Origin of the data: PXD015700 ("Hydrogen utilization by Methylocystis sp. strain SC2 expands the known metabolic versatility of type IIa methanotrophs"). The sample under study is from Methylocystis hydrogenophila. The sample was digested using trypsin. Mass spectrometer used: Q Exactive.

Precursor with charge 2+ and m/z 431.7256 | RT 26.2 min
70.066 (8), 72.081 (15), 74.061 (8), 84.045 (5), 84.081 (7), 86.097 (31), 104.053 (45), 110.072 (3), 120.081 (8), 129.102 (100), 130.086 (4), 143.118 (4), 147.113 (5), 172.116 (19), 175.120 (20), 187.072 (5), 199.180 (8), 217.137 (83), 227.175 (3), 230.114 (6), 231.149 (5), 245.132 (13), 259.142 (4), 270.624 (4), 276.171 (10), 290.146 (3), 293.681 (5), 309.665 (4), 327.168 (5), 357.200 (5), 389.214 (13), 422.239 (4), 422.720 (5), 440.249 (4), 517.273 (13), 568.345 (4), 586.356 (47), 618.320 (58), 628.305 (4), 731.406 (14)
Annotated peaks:
- 72.081: immonium V
- 74.061: immonium T
- 84.045: immonium Q-NH3
- 86.097: immonium L/I
- 104.053: immonium M
- 175.120: y1
- 217.137: a2
- 230.114: int(TQ)
- 245.132: b2
- 259.142: y4²⁺
- 290.146: y2
- 309.665: y5²⁺
- 357.200: y6-H2O²⁺
- 389.214: y3
- 422.720: p-H2O²⁺
- 517.273: y4
- 618.320: y5
- 731.406: y6
Possible identities:
  MLTQVDR (confidence 0.99)
PTMs: none | Chemical formula: C35H63N11O12S | Calculated mass: 861.4378 Da | Mass error: -1.4 ppm | Share of listed intensity explained: 56% | Bonds covered: 6 of 6